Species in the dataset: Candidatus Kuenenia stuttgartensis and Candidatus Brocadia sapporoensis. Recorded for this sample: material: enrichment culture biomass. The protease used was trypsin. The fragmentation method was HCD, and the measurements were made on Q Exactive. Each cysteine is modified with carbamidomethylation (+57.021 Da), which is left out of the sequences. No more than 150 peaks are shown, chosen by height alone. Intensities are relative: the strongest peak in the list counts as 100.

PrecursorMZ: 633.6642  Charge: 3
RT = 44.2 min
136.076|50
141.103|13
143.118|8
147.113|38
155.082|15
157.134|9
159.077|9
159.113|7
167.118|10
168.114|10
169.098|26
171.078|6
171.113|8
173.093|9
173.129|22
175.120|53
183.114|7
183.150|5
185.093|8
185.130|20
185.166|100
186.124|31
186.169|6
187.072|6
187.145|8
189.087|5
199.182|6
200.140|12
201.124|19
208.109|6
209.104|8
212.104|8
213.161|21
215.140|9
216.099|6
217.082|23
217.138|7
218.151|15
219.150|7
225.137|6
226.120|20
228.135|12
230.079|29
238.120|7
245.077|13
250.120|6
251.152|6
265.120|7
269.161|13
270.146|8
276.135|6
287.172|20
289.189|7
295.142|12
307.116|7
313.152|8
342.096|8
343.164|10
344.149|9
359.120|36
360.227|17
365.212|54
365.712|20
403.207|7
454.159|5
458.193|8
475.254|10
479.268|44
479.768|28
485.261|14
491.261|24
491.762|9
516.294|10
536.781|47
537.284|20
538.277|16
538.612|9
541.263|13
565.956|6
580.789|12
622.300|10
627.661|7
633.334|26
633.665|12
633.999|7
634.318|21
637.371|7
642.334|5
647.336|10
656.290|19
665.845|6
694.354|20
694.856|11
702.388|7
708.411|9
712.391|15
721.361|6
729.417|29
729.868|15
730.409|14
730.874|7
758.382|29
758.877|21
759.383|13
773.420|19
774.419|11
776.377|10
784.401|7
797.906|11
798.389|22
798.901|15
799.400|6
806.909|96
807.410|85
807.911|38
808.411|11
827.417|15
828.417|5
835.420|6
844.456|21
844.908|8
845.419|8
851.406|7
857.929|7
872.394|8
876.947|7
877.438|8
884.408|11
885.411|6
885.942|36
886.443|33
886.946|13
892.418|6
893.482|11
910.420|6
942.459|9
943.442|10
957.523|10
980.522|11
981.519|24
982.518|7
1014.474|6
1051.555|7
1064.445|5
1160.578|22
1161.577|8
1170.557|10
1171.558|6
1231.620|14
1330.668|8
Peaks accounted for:
y15^2+ 806.91
y15^2+ 13C 807.41
y6^2+ 365.21
y1 175.12
y9^2+ 536.78
y8^2+ 479.27
y15^2+ 13C2 807.91
y17^2+ 885.94
y17^2+ 13C 886.44
b2 186.12
y6 729.42
y14^2+ 758.38
y8^2+ 13C 479.77
b2-NH3 169.10
y15-NH3^2+ 798.39
y14^2+ 13C 758.88
b3 287.17
y9^2+ 13C 537.28
y6^2+ 13C 365.71
y12^2+ 694.35
int. PGA 226.12
y15^3+ 538.28
y13^2+ 729.87
y4-NH3 485.26
int. PGASID 541.26
y14^2+ 13C2 759.38
b3-H2O 269.16
y17^2+ 13C2 886.95
precursor^3+ 633.67
y12^2+ 13C 694.86
y15^2+ 13C3 808.41
y15-H2O^2+ 797.91
b2-H2O 168.11
b16-NH3^2+ 776.38
int. IDN 343.16
b12 1170.56
y8 957.52
int. IDD 344.15
y15^3+ 13C 538.61
b10 942.46
int. GTPG 313.15
b3-NH3 270.15
int. DIDN 458.19
y17-NH3^2+ 877.44
precursor-H2O^3+ 627.66
precursor^3+ 13C 634.00
y17-H2O^2+ 876.95
b12 13C 1171.56
y13-NH3^2+ 721.36
int. GAS 216.10
Proposed peptide: KGTPGASIDDIDNLGNRR (confidence 0.99)
PTMs: none; Precursor mass error: +5.3 ppm; Share of listed intensity explained: 46%; Source protein: DNA-directed RNA polymerase subunit beta (rpoB, Q1Q128); Location: 367-384; Species: Kuenenia stuttgartiensis; Precursor neutral mass: 1897.971 Da